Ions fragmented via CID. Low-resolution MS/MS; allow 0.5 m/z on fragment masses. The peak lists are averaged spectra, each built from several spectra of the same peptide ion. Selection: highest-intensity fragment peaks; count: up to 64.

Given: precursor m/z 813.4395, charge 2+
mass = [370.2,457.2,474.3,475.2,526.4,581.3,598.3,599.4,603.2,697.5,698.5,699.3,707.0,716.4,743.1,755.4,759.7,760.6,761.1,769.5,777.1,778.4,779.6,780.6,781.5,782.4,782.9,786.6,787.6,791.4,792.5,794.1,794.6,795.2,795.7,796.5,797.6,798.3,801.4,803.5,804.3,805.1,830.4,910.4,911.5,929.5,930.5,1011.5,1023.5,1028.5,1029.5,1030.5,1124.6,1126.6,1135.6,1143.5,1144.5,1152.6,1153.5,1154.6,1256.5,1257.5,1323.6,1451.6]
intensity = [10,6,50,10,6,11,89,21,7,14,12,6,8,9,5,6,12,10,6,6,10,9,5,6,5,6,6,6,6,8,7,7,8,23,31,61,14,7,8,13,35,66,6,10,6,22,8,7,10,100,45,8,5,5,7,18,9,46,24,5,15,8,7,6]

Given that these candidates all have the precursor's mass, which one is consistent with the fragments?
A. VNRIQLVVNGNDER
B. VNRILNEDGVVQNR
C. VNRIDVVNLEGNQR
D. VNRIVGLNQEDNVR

Answer: C
Matching b and y ions: 6 for A, 8 for B, 18 for C and 6 for D.

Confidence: very strong
Fragment annotation: 370.2 (b3), 457.2 (y4-NH3), 474.3 (y4), 475.2 (y4 isotope), 581.3 (b5-NH3), 598.3 (b5), 599.4 (b5 isotope), 603.2 (y5), 697.5 (b6), 707.0 (y12++), 716.4 (y6), 778.4 (b7-H2O), 779.6 (b7-H2O isotope), 796.5 (b7), 797.6 (b7 isotope), 804.3 (prec-H2O++), 830.4 (y7), 910.4 (b8), 929.5 (y8), 930.5 (y8 isotope), 1011.5 (y9-NH3), 1023.5 (b9), 1028.5 (y9), 1029.5 (y9 isotope), 1124.6 (a10), 1126.6 (y10-NH3), 1135.6 (b10-NH3), 1143.5 (y10), 1144.5 (y10 isotope), 1152.6 (b10), 1153.5 (b10 isotope), 1256.5 (y11), 1257.5 (y11 isotope), 1323.6 (b12), 1451.6 (b13)